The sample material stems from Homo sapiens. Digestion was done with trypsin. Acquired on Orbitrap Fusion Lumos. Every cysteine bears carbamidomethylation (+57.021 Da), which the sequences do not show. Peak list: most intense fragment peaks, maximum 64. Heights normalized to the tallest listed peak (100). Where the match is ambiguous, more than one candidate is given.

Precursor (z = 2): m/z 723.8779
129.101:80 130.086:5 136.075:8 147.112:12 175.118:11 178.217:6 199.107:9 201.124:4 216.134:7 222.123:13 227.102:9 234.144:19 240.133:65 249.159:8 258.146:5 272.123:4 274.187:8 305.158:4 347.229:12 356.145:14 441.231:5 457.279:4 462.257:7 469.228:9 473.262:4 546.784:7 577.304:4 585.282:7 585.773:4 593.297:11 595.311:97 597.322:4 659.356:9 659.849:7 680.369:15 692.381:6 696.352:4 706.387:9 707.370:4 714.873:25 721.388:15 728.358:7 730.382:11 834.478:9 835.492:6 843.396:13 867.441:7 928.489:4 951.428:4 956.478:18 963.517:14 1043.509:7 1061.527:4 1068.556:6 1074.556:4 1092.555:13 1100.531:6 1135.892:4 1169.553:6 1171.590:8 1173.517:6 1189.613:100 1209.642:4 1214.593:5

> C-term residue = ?
Lysine (K)

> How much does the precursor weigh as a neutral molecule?
It is 1445.741 Da, since (m/z − 1.00728) × 2 gives that value.

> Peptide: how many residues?
Number of residues: 12.

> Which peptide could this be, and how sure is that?
EKPEEIKMDISK (prob. 0.99)

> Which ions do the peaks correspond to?
1189.61 = y(10)+ | 595.31 = y(10)++ | 129.10 = y(1)-H2O+ | 240.13 = b(2)-H2O+ | 714.87 = precursor-H2O++ | 234.14 = y(2)+ | 721.39 = y(6)+ | 963.52 = y(8)+ | 356.15 = int PEE | 1092.56 = y(9)+ | 347.23 = y(3)+ | 147.11 = y(1)+ | 593.30 = y(5)+ | 469.23 = int PEEI | 659.36 = y(11)++ | 834.48 = y(7)+ | 227.10 = int PE | 199.11 = int PE-CO | 1171.59 = y(10)-H2O+ | 216.13 = y(2)-H2O+ | 546.78 = y(9)++ | 462.26 = y(4)+ | 1100.53 = b(9)+ | 130.09 = y(1)-NH3+ | 258.15 = b(2)+ | 1074.56 = y(9)-H2O+ | 201.12 = int IS | 597.32 = int PEEIK | 473.26 = y(8)-H2O++

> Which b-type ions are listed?
b2 and b9.

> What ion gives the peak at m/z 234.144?
The peak at m/z 234.144 is y(2)+: the last 2 residues (SK), charge 1+.